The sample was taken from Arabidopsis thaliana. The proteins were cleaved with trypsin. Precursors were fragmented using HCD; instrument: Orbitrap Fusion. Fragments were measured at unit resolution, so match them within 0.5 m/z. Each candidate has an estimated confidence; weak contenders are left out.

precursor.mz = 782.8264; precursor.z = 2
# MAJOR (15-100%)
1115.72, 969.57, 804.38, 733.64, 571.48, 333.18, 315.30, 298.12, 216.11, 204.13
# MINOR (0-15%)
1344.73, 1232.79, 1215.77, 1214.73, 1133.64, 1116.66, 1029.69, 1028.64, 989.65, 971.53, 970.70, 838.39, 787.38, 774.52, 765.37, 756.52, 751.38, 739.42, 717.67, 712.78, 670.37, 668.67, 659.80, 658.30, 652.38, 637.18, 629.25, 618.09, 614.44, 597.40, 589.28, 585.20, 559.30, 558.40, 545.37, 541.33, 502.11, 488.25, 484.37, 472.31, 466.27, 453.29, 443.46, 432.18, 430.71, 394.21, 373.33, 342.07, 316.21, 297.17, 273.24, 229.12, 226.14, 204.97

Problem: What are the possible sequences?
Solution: SQGSQGSGDGQGSVEGQ
Confidence in the match: 99%

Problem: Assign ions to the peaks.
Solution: 204.13: y(2) | 216.11: b(2) | 273.24: b(3) | 315.30: y(3)-18 | 333.18: y(3) | 432.18: y(4) | 488.25: b(5) | 545.37: b(6) | 787.38: b(9)-17 | 804.38: b(9)

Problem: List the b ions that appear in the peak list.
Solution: b2, b3, b5, b6 and b9.

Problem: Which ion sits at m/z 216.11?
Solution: Ion b(2) is the peak at m/z 216.11: the first 2 residues (SQ), charge 1+.

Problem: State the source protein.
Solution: E3 ubiquitin-protein ligase RING1-like (At3g19950, Q8LPN7), residues 271 to 287; the same sequence is also encoded elsewhere (other genes: 4).

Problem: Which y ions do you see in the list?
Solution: y2, y3 and y4.